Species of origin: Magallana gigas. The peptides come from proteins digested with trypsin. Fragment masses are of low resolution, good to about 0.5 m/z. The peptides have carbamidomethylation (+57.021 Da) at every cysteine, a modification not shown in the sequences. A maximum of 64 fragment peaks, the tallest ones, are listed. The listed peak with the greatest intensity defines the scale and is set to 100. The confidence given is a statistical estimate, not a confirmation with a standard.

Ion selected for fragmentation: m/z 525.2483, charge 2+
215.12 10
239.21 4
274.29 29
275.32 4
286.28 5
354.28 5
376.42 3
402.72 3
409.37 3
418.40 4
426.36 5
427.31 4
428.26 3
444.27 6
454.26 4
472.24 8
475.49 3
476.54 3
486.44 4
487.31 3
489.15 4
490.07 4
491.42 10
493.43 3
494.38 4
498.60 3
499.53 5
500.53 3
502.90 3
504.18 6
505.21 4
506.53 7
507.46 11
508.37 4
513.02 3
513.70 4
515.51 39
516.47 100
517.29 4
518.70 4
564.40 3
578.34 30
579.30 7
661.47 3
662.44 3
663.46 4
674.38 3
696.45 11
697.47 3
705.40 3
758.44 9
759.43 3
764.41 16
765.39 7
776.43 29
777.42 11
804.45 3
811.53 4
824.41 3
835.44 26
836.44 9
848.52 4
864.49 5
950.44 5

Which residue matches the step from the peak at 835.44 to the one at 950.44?
The separation is 115.00, consistent with aspartate (D) at residue mass 115.03.

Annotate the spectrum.
* 491.42 = y4
* 578.34 = y5
* 764.41 = y6
* 835.44 = y7
* 950.44 = y8
* 215.12 = b2
* 286.28 = b3
* 472.24 = b4
* 674.38 = b6
* 454.26 = b4-H2O
* 444.27 = a4
* 516.47 = prec-H2O^2
* 579.30 = y5 iso1
* 765.39 = y6 iso1
* 836.44 = y7 iso1

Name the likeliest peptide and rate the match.
VDAWSDTQK
How sure: 99%
Lower-ranked matches: -

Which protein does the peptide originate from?
Active breakpoint cluster region-related protein (A0A8W8K3P3), residues 639 to 647 (other genes whose proteins hold it: 1).

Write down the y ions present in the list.
y4, y5, y6, y7 and y8.

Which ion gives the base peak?
Peak at m/z 516.47, assigned prec-H2O^2: the whole peptide after loss of water.

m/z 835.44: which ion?
What appears at m/z 835.44 is y7, namely the last 7 residues (AWSDTQK), charge 1+.